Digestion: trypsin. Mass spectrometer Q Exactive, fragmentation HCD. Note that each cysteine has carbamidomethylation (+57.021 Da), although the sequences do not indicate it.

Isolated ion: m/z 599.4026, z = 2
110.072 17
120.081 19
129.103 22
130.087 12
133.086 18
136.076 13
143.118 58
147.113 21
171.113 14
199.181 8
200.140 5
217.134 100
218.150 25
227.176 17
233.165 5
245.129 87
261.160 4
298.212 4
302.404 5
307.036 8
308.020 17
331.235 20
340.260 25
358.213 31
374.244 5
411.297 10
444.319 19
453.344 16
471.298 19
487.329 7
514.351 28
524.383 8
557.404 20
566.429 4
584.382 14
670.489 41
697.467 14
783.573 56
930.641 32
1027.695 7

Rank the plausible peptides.
GLPFILILLAK - confident

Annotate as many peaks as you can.
- 217.134: int. PF-CO
- 245.129: int. PF
- 143.118: a(2)+
- 783.573: y(7)+
- 670.489: y(6)+
- 930.641: y(8)+
- 358.213: int. LPF
- 514.351: y(9)++
- 218.150: y(2)+
- 340.260: int. ILI
- 129.103: y(1)-H2O+
- 147.113: y(1)+
- 557.404: y(5)+
- 331.235: y(3)+
- 444.319: y(4)+
- 120.081: imm. F
- 471.298: int. LPFI
- 227.176: int. IL
- 453.344: int. ILIL
- 584.382: int. PFILI
- 697.467: int. PFILIL
- 171.113: b(2)+
- 130.087: y(1)-NH3+
- 411.297: int. ILLA
- 199.181: int. IL-CO
- 487.329: int. FILI
- 1027.695: y(9)+
- 200.140: y(2)-H2O+
- 233.165: int. FI-CO
- 374.244: int. FIL
- 261.160: int. FI
- 298.212: int. LLA